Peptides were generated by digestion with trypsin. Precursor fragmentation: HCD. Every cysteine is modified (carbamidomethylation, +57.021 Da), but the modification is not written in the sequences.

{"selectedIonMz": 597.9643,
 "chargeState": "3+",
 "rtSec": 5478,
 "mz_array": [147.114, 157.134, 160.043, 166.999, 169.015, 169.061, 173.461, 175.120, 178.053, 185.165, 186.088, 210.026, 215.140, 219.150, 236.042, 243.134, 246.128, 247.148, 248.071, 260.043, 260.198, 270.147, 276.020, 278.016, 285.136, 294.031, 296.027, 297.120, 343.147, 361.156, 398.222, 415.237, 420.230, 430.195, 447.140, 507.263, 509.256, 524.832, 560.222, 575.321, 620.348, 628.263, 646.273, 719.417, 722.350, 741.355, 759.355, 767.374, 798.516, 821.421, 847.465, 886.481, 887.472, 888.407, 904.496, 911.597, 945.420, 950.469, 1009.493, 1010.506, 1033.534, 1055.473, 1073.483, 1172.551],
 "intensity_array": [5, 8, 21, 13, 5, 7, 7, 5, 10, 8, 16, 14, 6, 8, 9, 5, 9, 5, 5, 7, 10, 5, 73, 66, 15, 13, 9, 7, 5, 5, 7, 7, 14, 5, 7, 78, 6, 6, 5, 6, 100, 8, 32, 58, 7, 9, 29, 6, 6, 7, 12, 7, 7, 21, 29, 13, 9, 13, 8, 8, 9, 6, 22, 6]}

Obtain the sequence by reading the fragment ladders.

Neutral mass 1790.871 Da (precursor m/z 597.9643, 3+).

y series, C-terminal end first, starting from the mass of water plus a proton (19.018):
y1 147.114: +128.096 = K
y2 260.198: +113.084 = L/I
y3 420.230: +160.032 = C(+57.02)
y4 507.263: +87.033 = S
y5 620.348: +113.085 = L/I
y6 719.417: +99.069 = V
y8 904.496: +185.079 = a gap, perhaps A + N, or G + Q
y9 1033.534: +129.038 = E
Between the last y ion and the whole peptide (MH+): 758.34 = a gap, not read here

The b ladder begins at 1.007 (a proton) and is read from the N-terminus:
b 430.195: +429.188 = a gap, not read here
b 646.273: +216.078 = a gap, perhaps D + T, or E + S
b 759.355: +113.082 = L/I
b 888.407: +129.052 = E
b 945.420: +57.013 = G
b 1073.483: +128.063 = Q
b 1172.551: +99.068 = V

That gives {429.188}{216.078}LEGQVLSCLK; these steps do not settle the rest. L = Leu or Ile.

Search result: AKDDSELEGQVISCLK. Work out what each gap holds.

429.188 = AKDD (calculated 429.186)
216.078 = SE (calculated 216.075)
Total: 1790.872 Da calculated, 1790.871 Da from the precursor.

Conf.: 99%
Peak annotations:
147.114,y1
186.088,int GQ
215.140,int EL-CO
243.134,int EL
248.071,int SC
260.198,y2
343.147,int ISC-H2O
361.156,int ISC
415.237,y7-H2O^2+
420.230,y3
430.195,b4
447.140,int DDSE
507.263,y4
620.348,y5
628.263,b6-H2O
646.273,b6
719.417,y6
759.355,b7
886.481,y8-H2O
887.472,y8-NH3
888.407,b8
904.496,y8
945.420,b9
1033.534,y9
1055.473,b10-H2O
1073.483,b10
1172.551,b11